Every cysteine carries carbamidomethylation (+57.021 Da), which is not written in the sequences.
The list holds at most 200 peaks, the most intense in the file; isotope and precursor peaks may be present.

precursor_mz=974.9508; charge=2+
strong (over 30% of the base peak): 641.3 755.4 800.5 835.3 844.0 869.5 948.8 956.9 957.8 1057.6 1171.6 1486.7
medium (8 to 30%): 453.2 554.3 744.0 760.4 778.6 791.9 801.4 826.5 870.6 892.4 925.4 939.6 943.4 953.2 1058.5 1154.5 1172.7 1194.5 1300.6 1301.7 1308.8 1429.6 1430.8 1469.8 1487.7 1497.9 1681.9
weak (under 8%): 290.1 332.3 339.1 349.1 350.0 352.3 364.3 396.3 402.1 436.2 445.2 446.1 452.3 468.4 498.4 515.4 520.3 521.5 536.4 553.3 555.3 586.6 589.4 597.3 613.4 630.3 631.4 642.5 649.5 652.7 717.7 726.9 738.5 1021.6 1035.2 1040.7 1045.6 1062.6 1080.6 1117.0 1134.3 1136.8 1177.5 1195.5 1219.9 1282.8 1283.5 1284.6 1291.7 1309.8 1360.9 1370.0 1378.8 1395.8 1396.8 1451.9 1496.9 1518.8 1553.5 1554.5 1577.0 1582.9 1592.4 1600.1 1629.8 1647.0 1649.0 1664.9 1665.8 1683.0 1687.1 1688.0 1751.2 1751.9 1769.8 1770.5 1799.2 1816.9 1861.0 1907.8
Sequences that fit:
#1 VYSLGEENSTNNSTGQSR(+6.02) (0.99)
Modifications: a heavy SILAC label on R18 | Theoretical neutral mass: 1947.8866 Da | Mass error: +0.3 ppm | Protein's organism: Homo sapiens | Observed mass: 1947.887 Da | Order not shown by the fragments: S9-T10, S17-R18
Assigned peaks: b3-H2O 332.3; y3 396.3; y4-NH3 436.2; b4-H2O 445.2; y4 453.2; b5 520.3; y5 554.3; y5+i 555.3; b6-H2O 631.4; y6 641.3; y6+i 642.5; b6 649.5; y7-NH3 738.5; y14²⁺ 744.0; y7 755.4; b7-H2O 760.4; y15²⁺ 800.5; y16²⁺ 844.0; y8 869.5; y8+i 870.6; b8 892.4; y17²⁺ 925.4; y10 1057.6; y10+i 1058.5; b10-H2O 1062.6; b10 1080.6; y11-NH3 1154.5; y11 1171.6; y11+i 1172.7; b11-NH3 1177.5; b11 1194.5; b11+i 1195.5; b12-NH3 1291.7; y12 1300.6; y12+i 1301.7; y13 1429.6; y14 1486.7; y14+i 1487.7; b16 1681.9; b16+i 1683.0

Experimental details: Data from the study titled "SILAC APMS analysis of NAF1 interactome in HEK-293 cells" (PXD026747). The biological source of the sample is Homo sapiens. Experimental condition: strain: Flp-In T-REx 293; material: cells; time: 3 h induction. The protease used was trypsin. Instrument = LTQ Orbitrap Elite. Fragment m/z values are accurate only to about 0.5.